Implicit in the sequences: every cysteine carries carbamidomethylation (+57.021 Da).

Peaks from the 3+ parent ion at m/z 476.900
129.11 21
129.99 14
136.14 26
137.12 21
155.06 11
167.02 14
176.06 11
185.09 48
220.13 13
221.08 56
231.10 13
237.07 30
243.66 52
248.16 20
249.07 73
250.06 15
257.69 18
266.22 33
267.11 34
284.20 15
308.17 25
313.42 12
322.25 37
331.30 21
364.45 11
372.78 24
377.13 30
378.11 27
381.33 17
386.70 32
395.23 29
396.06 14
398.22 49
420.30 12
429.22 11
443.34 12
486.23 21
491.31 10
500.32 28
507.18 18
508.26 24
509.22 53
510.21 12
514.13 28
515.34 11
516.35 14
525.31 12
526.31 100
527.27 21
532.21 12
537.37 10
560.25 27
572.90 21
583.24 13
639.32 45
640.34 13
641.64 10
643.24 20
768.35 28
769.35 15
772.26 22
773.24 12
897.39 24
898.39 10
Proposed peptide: EHQHEEIQNVR(+10.01)
Confidence in the match: 99%
Competing matches: none found
PTMs: a heavy SILAC label on R11
Taxon: Homo sapiens
Observed mass: 1427.678 Da
What each peak is: 185.09 = y1 | 221.08 = b5+++ | 249.07 = b2-H2O | 266.22 = y2-H2O | 267.11 = b2 | 284.20 = y2 | 322.25 = b5-H2O++ | 331.30 = b5++ | 377.13 = b3-H2O | 386.70 = b6-H2O++ | 395.23 = b3 | 398.22 = y3 | 443.34 = b7-H2O++ | 508.26 = y4-H2O | 516.35 = b8++ | 526.31 = y4 | 527.27 = y4 iso1 | 532.21 = b4 | 639.32 = y5 | 640.34 = y5 iso1 | 643.24 = b5-H2O | 768.35 = y6 | 769.35 = y6 iso1 | 772.26 = b6-H2O | 773.24 = b6-H2O iso1 | 897.39 = y7 | 898.39 = y7 iso1

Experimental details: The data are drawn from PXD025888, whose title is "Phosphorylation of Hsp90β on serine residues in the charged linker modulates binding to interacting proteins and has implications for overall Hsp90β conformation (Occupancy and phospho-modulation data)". The sample was sourced from Homo sapiens. Instrument: Orbitrap Fusion. Fragment masses are of low resolution, good to about 0.5 m/z.